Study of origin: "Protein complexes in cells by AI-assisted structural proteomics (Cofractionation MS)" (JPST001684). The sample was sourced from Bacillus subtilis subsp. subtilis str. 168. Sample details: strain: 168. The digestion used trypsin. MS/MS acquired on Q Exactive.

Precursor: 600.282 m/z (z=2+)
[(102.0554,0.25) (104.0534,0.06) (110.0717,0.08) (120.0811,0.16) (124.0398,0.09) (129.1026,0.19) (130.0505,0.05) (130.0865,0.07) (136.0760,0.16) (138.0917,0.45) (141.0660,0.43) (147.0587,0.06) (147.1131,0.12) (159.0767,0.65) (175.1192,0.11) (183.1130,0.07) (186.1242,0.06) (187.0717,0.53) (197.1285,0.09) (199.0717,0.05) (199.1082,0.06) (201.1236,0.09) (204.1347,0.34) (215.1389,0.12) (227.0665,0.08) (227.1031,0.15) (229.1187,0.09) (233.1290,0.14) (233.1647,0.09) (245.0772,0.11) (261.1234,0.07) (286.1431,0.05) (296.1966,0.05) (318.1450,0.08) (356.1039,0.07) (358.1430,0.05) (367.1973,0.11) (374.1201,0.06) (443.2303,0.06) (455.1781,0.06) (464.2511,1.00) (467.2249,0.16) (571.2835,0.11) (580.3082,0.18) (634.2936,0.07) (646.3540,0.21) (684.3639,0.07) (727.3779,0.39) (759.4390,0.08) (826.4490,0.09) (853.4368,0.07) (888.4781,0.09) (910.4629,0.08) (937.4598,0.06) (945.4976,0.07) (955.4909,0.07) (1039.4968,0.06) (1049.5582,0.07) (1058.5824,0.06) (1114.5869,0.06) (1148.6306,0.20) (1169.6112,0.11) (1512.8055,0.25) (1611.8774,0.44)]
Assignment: EDEVFLYER
How sure: confident, 99%
Mods: none; Elemental formula: C54H78N12O19; Calculated mass: 1198.5506 Da; Protein's organism: Bacillus subtilis; Order not fixed by the main ion series: E1-D2, Y7-E8
Assigned peaks:
y1	175.1192
y3	467.2249
y4	580.3082
y5	727.3779
y6	826.4490
y7	955.4909
b2	245.0772
b3	374.1201
b2-H2O	227.0665
b4-H2O	455.1781
a1	102.0554
imm. F	120.0811
imm. Y	136.0760